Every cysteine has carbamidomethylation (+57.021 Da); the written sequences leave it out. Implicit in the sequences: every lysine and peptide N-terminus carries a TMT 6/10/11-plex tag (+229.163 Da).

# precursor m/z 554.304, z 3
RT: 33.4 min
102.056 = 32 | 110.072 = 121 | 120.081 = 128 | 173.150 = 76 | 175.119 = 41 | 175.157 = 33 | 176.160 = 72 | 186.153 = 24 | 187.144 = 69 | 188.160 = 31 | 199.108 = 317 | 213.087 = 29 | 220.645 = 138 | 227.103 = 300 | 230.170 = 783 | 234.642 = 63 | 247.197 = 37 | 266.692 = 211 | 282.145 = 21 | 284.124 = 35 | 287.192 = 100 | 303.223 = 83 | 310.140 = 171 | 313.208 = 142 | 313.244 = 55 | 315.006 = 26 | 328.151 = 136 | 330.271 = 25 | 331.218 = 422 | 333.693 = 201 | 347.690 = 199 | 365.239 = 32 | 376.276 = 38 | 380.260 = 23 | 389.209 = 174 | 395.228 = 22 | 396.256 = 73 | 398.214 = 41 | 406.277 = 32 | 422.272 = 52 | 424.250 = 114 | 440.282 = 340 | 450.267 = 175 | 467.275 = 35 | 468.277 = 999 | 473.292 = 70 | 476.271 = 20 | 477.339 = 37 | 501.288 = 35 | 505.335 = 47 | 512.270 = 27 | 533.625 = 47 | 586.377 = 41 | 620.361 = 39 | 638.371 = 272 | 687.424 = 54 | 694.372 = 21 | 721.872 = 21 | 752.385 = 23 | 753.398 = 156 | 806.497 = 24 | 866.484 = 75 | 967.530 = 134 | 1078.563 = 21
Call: THPETLDKFD, probability 0.99
PTMs: only the fixed ones | Elemental formula: C69[13C]8H119N15[15N]2O23 | Intensity explained: 74% | Cleavages seen: 6 of 9 | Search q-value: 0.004 | Cleavage: one end was not made by the enzyme
Matched peaks:
102.056 = 32 (imm. E) | 110.072 = 121 (imm. H) | 120.081 = 128 (imm. F) | 173.150 = 76 (unassigned) | 175.119 = 41 (unassigned) | 175.157 = 33 (unassigned) | 176.160 = 72 (unassigned) | 186.153 = 24 (unassigned) | 187.144 = 69 (unassigned) | 188.160 = 31 (unassigned) | 199.108 = 317 (int(PE-CO)) | 213.087 = 29 (unassigned) | 220.645 = 138 (unassigned) | 227.103 = 300 (int(PE)) | 230.170 = 783 (cleaved tag) | 234.642 = 63 (b2++) | 247.197 = 37 (unassigned) | 266.692 = 211 (unassigned) | 282.145 = 21 (unassigned) | 284.124 = 35 (unassigned) | 287.192 = 100 (unassigned) | 303.223 = 83 (a1) | 310.140 = 171 (int(PET-H2O)) | 313.208 = 142 (unassigned) | 313.244 = 55 (unassigned) | 315.006 = 26 (unassigned) | 328.151 = 136 (int(PET)) | 330.271 = 25 (unassigned) | 331.218 = 422 (b1) | 333.693 = 201 (unassigned) | 347.690 = 199 (b4++) | 365.239 = 32 (unassigned) | 376.276 = 38 (unassigned) | 380.260 = 23 (unassigned) | 389.209 = 174 (b5-H2O++) | 395.228 = 22 (unassigned) | 396.256 = 73 (unassigned) | 398.214 = 41 (b5++) | 406.277 = 32 (unassigned) | 422.272 = 52 (unassigned) | 424.250 = 114 (unassigned) | 440.282 = 340 (a2) | 450.267 = 175 (b2-H2O) | 467.275 = 35 (unassigned) | 468.277 = 999 (b2) | 473.292 = 70 (int(DK)) | 476.271 = 20 (unassigned) | 477.339 = 37 (int(KF-CO)) | 501.288 = 35 (unassigned) | 505.335 = 47 (int(KF)) | 512.270 = 27 (b7++) | 533.625 = 47 (unassigned) | 586.377 = 41 (int(LDK)) | 620.361 = 39 (y3-H2O) | 638.371 = 272 (y3) | 687.424 = 54 (int(TLDK)) | 694.372 = 21 (b4) | 721.872 = 21 (unassigned) | 752.385 = 23 (unassigned) | 753.398 = 156 (y4) | 806.497 = 24 (unassigned) | 866.484 = 75 (y5) | 967.530 = 134 (y6) | 1078.563 = 21 (y7-H2O)

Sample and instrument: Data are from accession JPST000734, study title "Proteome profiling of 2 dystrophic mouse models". The sample analysed here came from Mus musculus. Proteolytic enzyme: trypsin. The peptide ions were fragmented by HCD; the mass spectrometer was Q Exactive.